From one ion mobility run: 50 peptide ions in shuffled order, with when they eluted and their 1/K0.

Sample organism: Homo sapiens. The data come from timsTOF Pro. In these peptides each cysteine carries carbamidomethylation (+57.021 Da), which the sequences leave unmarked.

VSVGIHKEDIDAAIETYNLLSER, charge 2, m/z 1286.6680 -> 1/K0 1.336, RT 77.9 min
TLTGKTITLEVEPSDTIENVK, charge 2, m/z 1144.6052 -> 1/K0 1.277, RT 61.9 min
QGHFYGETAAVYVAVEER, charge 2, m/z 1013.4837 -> 1/K0 1.174, RT 56.4 min
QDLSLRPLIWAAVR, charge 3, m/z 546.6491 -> 1/K0 0.826, RT 78.6 min
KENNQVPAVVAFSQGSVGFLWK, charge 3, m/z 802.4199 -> 1/K0 0.948, RT 86.5 min
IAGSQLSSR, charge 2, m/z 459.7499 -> 1/K0 0.819, RT 18.8 min
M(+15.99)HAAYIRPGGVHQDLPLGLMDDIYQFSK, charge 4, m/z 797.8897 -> 1/K0 1.010, RT 80.1 min
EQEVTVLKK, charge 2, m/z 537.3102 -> 1/K0 0.853, RT 21.4 min
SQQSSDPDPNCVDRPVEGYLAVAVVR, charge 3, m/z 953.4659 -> 1/K0 1.065, RT 68.5 min
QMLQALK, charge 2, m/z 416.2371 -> 1/K0 0.778, RT 38.3 min
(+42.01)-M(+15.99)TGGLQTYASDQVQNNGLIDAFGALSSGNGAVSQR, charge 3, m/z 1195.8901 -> 1/K0 1.107, RT 80.0 min
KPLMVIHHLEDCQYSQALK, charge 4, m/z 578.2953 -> 1/K0 0.825, RT 46.0 min
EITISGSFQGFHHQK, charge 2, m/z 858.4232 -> 1/K0 1.147, RT 42.0 min
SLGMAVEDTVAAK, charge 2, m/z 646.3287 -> 1/K0 0.943, RT 48.5 min
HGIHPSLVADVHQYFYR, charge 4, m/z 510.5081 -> 1/K0 0.899, RT 54.2 min
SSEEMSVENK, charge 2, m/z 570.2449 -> 1/K0 0.850, RT 18.5 min
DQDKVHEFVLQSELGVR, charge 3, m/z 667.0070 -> 1/K0 0.879, RT 58.4 min
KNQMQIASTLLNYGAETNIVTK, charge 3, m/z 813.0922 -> 1/K0 0.975, RT 73.5 min
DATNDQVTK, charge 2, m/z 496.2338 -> 1/K0 0.806, RT 4.4 min
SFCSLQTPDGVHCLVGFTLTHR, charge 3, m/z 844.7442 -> 1/K0 1.092, RT 71.4 min
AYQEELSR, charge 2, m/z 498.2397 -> 1/K0 0.837, RT 23.8 min
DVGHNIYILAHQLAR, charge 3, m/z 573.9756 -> 1/K0 0.875, RT 66.6 min
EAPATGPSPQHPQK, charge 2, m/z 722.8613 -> 1/K0 0.975, RT 15.7 min
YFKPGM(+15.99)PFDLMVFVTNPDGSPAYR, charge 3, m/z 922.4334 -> 1/K0 0.998, RT 93.4 min
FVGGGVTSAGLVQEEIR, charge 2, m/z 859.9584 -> 1/K0 1.103, RT 61.6 min
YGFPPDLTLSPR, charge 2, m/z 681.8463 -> 1/K0 0.997, RT 71.8 min
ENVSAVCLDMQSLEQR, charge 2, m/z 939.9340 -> 1/K0 1.142, RT 64.8 min
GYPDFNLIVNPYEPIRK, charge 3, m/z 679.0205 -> 1/K0 0.913, RT 77.3 min
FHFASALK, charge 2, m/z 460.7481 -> 1/K0 0.823, RT 36.8 min
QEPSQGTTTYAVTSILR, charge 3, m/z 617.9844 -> 1/K0 0.938, RT 62.4 min
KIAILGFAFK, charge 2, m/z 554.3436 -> 1/K0 0.893, RT 71.3 min
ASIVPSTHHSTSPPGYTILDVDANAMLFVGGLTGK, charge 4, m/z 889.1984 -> 1/K0 0.972, RT 98.5 min
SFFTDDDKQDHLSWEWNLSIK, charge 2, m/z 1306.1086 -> 1/K0 1.341, RT 81.8 min
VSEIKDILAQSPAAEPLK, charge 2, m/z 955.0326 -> 1/K0 1.189, RT 63.8 min
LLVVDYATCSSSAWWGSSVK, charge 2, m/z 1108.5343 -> 1/K0 1.243, RT 85.0 min
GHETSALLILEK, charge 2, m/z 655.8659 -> 1/K0 0.959, RT 49.9 min
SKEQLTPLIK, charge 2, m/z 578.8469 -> 1/K0 0.903, RT 34.5 min
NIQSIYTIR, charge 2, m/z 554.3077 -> 1/K0 0.885, RT 48.4 min
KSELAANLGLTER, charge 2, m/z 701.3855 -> 1/K0 1.000, RT 42.0 min
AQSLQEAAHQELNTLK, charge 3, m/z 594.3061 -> 1/K0 0.898, RT 50.2 min
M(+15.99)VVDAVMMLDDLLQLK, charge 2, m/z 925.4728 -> 1/K0 1.159, RT 110.5 min
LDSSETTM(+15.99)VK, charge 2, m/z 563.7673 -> 1/K0 0.873, RT 21.6 min
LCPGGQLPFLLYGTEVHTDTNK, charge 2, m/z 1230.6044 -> 1/K0 1.324, RT 78.4 min
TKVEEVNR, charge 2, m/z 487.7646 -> 1/K0 0.814, RT 1.6 min
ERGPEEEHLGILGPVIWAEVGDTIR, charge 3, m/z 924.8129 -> 1/K0 1.035, RT 90.5 min
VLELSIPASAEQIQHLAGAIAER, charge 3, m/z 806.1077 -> 1/K0 0.962, RT 94.2 min
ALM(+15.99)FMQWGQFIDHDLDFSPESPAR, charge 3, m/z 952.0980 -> 1/K0 1.003, RT 100.2 min
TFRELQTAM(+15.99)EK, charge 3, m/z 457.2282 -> 1/K0 0.774, RT 38.3 min
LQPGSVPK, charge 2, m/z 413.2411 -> 1/K0 0.764, RT 22.9 min
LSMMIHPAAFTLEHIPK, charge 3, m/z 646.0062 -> 1/K0 0.955, RT 69.0 min